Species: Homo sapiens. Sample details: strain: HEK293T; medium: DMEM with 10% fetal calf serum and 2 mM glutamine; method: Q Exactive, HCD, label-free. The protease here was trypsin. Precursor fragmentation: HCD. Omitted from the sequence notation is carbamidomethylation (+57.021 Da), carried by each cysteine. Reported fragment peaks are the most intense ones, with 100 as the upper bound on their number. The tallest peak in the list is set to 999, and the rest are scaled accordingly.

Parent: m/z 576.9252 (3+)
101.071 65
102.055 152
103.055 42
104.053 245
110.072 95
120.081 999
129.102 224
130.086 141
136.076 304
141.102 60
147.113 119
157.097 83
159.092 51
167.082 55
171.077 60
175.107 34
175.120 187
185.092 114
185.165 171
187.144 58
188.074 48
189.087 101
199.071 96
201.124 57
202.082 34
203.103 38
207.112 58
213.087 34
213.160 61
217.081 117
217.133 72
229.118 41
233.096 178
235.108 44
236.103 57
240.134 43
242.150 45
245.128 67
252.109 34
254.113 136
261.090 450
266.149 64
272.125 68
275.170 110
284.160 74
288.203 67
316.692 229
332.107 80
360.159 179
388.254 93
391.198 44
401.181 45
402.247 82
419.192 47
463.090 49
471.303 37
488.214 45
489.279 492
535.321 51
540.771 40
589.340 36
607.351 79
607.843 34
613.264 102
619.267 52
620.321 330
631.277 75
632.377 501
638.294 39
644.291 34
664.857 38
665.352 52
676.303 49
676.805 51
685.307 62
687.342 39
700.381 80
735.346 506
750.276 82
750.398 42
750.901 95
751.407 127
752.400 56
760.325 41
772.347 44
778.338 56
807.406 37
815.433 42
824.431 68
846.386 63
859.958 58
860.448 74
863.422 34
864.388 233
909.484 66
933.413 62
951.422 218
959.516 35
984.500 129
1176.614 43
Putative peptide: MEVPSSFSEDMSNIR
Confidence: 99%
Also possible: nothing close
Mods: none
Formula: C71H113N19O27S2
Monoisotopic mass: 1727.7495 Da
Backbone bonds with an ion: 11 of 14
Taxon: Homo sapiens
Measured neutral mass: 1727.754 Da
Order not shown by the fragments: M1-E2, P4-S6
Annotation:
175.12 y1
288.20 y2
402.25 y3
489.28 y4
620.32 y5
735.35 y6
864.39 y7
951.42 y8
685.31 y12 2+
261.09 b2
360.16 b3
631.28 b6
778.34 b7
846.39 y7-H2O
933.41 y8-H2O
676.30 y12-H2O 2+
613.26 b6-H2O
233.10 a2
157.10 internal PS-CO
167.08 internal PS-H2O
185.09 internal PS
189.09 internal SE-CO
199.07 internal SE-H2O
201.12 internal EV-CO
202.08 internal SN
207.11 internal SF-CO
217.08 internal SE
229.12 internal EV
235.11 internal SF
254.11 internal PSS-H2O
266.15 internal VPS-H2O
272.13 internal PSS
284.16 internal VPS
332.11 internal SED
419.19 internal PSSF
102.06 Imm-E
104.05 Imm-M
120.08 Imm-F
676.81 y12-H2O 2+ M+1
Likely also present: VLQKLDDDGLPFIGAK, 3+, precursor 576.99. Ions: y1 147.11, b2 213.16, y3 275.17, y4 388.25, y5 535.32, y6 632.38, b9 984.50